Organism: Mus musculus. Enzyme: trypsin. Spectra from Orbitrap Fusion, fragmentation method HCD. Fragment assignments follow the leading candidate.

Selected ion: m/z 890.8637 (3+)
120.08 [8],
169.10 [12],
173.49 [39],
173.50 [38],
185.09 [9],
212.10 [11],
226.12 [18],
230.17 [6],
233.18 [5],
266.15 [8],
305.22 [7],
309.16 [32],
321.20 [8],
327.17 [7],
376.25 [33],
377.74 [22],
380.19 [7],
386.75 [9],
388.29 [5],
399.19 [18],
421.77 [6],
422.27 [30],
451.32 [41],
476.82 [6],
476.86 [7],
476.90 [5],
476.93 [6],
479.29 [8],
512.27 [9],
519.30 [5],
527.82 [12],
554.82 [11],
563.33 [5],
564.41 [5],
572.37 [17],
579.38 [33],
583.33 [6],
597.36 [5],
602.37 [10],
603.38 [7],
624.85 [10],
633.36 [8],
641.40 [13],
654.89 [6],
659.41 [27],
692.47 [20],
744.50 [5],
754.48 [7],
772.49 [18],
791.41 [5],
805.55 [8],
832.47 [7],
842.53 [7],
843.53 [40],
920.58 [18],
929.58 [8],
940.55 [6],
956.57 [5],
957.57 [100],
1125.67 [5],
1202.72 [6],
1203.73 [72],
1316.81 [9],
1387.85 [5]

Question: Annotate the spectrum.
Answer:
y1 +K(tmtpro): 451.32
y2 +Q: 579.38
y3 +L: 692.47
y4 +L: 805.55
y5 +D: 920.58
y8 +PSV: 1203.73
y8^2: 602.37
y9 +L: 1316.81
y10 +A: 1387.85
b1 +(tmtpro)-A: 376.25
b3 +PV: 572.37
b4 +S: 659.41
b5 +L: 772.49
b6 +A: 843.53
b7 +N: 957.57
b9 +PA: 1125.67
b4-18: 641.40
b5-18: 754.48
b7-17: 940.55
a5: 744.50
a7: 929.58
PA internal: 169.10
PS internal: 185.09
NP internal: 212.10
PAG internal: 226.12
PAGT internal: 327.17
PSVD internal: 399.19
PSVDL internal: 512.27
whole tag: 305.22

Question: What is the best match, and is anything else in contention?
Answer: (tmtpro)-APVSLANPAGTALPSVDLLQK(tmtpro)
Estimated confidence: 0.99
Could also be: none close